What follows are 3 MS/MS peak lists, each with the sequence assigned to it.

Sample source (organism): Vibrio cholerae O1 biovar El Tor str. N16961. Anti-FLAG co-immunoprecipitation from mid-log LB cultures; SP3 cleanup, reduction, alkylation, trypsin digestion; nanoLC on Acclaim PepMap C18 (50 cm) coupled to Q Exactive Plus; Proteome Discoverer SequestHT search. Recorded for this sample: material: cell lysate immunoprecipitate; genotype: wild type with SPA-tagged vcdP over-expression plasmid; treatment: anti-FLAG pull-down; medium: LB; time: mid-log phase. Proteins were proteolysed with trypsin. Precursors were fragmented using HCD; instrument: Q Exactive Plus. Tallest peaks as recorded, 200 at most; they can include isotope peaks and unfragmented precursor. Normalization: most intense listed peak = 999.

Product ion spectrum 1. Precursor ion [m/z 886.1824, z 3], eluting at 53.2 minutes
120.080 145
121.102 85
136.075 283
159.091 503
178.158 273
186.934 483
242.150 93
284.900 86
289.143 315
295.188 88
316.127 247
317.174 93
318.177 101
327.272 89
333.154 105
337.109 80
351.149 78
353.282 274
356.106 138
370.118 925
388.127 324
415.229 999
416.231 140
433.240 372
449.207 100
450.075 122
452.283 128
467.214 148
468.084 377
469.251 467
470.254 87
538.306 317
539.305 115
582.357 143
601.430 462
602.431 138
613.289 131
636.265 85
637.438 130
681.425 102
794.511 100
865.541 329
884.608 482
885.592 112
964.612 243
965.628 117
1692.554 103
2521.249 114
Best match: AGLQLVVIAVLLGYFFSGLFVLWGA at M+3
Confidence: 90%
Lower-ranked matches: n/a
Elemental formula: C134H201N27O29 | Calculated mass: 2652.5084 Da | Cleavages seen: 7 of 24 | Source protein: Succinate dehydrogenase hydrophobic membrane anchor subunit (VC_2090, Q9KQB0) | Order not shown by the fragments: A1-L3, Q4-V6, L11-L22, W23-A25
Peak identities: 333.15 is y_3, 242.15 is b_3, 582.36 is b_6, 681.43 is b_7, 794.51 is b_8, 865.54 is b_9, 964.61 is b_10, 318.18 is internal GLF, 120.08 is F immonium, 136.08 is Y immonium, 159.09 is W immonium

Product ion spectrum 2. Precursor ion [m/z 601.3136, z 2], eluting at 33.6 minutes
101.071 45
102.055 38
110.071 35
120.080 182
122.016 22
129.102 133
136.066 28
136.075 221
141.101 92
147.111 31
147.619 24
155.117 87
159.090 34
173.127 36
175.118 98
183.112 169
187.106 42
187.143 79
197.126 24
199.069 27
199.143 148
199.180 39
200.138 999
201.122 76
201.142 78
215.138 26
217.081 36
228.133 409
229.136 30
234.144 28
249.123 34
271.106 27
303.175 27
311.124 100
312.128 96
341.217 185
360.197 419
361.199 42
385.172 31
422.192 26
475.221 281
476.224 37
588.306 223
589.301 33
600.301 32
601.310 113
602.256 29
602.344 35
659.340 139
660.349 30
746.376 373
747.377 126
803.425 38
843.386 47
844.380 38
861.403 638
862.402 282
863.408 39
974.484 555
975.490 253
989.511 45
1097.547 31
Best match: NLLDSALN[Deamidated]GQR
Confidence: 99%
Lower-ranked matches: n/a
Elemental formula: C49H84N16O19 | Calculated mass: 1200.6099 Da | Mass error: +2.3 ppm | Cleavages seen: 9 of 10 | Source protein: Acyl protein synthase/acyl-CoA reductase RfbN (VC_0251, Q9KV99) | Order not shown by the fragments: N1-L2
Peak identities: 175.12 is y_1, 303.18 is y_2, 360.20 is y_3, 475.22 is y_4, 588.31 is y_5, 659.34 is y_6, 746.38 is y_7, 861.40 is y_8, 974.48 is y_9, 228.13 is b_2, 341.22 is b_3, 843.39 is y_8-H2O, 422.19 is y_8-H2O 2+, 200.14 is a_2, 601.31 is precursor 2+, 101.07 is Q immonium, 201.14 is a_2 isotope, 229.14 is b_2 isotope, 361.20 is y_3 isotope, 476.22 is y_4 isotope, 660.35 is y_6 isotope, 747.38 is y_7 isotope, 862.40 is y_8 isotope, 863.41 is y_8 2nd isotope, 975.49 is y_9 isotope

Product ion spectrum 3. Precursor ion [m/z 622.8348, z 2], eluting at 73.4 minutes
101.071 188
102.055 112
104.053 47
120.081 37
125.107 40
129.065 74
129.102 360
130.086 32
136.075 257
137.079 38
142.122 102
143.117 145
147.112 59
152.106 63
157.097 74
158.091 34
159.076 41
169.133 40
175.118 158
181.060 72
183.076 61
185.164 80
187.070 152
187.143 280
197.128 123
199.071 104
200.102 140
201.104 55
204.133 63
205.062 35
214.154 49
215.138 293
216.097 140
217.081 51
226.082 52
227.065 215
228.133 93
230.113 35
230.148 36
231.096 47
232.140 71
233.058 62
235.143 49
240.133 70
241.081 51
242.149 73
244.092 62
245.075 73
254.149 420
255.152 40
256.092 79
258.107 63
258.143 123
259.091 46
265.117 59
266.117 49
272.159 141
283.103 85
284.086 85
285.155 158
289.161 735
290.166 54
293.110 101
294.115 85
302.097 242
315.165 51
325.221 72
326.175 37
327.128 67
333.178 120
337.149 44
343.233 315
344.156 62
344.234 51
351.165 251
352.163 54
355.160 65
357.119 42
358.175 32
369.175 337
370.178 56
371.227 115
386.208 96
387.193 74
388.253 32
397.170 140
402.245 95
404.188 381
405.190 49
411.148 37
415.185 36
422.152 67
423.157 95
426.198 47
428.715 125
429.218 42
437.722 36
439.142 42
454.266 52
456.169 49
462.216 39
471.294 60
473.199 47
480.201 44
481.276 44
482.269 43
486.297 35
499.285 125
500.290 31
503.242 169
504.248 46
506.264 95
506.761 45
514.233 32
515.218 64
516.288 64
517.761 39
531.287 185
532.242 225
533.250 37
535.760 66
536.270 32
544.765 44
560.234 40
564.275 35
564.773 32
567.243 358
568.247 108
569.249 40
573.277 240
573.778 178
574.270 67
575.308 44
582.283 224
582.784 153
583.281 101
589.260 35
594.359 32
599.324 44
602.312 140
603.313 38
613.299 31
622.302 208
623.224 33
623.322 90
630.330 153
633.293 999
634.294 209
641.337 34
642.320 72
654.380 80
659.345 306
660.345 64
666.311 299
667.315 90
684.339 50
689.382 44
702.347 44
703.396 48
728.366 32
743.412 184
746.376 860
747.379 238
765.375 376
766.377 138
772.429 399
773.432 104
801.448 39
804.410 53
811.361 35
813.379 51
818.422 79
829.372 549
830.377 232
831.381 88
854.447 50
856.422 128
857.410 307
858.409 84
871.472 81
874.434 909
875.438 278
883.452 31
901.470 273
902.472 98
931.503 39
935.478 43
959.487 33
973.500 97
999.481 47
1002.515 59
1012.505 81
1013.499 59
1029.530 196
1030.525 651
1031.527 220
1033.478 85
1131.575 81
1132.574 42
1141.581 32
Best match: LTGVQITQN[Deamidated]GGR
Confidence: 99%
Lower-ranked matches: n/a
Elemental formula: C51H89N17O19 | Calculated mass: 1243.6521 Da | Mass error: +2.4 ppm | Cleavages seen: 11 of 11 | Source protein: Vitamin B12 transporter BtuB (btuB, Q9KVI9) | Order not shown by the fragments: none
Peak identities: 175.12 is y_1, 232.14 is y_2, 289.16 is y_3, 404.19 is y_4, 532.24 is y_5, 633.29 is y_6, 746.38 is y_7, 874.43 is y_8, 437.72 is y_8 2+, 973.50 is y_9, 1030.53 is y_10, 1131.58 is y_11, 215.14 is b_2, 272.16 is b_3, 371.23 is b_4, 499.29 is b_5, 158.09 is y_1-NH3, 515.22 is y_5-NH3, 728.37 is y_7-H2O, 856.42 is y_8-H2O, 857.41 is y_8-NH3, 428.72 is y_8-H2O 2+, 1012.51 is y_10-H2O, 197.13 is b_2-H2O, 254.15 is b_3-H2O, 481.28 is b_5-H2O, 594.36 is b_6-H2O, 187.14 is a_2, 343.23 is a_4, 471.29 is a_5, 129.10 is internal GV-CO, 157.10 is internal GV, 159.08 is internal TG, 214.15 is internal QI-CO, 216.10 is internal QN[Deamidated]-CO, 228.13 is internal VQ, 230.11 is internal TQ, 240.13 is internal TGV-H2O, 242.15 is internal QI, 244.09 is internal QN[Deamidated], 258.14 is internal TGV, 285.16 is internal GVQ, 101.07 is Q immonium, 255.15 is b_3-H2O isotope, 290.17 is y_3 isotope, 344.23 is a_4 isotope, 405.19 is y_4 isotope, 429.22 is y_8-H2O 2+ isotope, 500.29 is b_5 isotope, 533.25 is y_5 isotope, 634.29 is y_6 isotope, 747.38 is y_7 isotope, 858.41 is y_8-NH3 isotope, 875.44 is y_8 isotope, 1031.53 is y_10 isotope, 1132.57 is y_11 isotope